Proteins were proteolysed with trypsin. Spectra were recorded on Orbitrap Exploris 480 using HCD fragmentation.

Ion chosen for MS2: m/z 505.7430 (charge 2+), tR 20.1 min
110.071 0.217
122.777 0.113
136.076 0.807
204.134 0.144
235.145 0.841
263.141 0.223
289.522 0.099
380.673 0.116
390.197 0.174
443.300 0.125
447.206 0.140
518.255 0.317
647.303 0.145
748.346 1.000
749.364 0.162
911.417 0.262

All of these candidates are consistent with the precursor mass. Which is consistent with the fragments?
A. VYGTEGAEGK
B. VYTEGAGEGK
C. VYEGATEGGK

VYTEGAGEGK, option B. Matched b and y ion counts: 4 for A, 7 for B and 5 for C.

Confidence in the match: 99%
Assigned peaks:
  136.076 immonium Y
  204.134 y2
  235.145 a2
  263.141 b2
  390.197 y4
  447.206 y9-18^2
  518.255 y6
  647.303 y7
  748.346 y8
  911.417 y9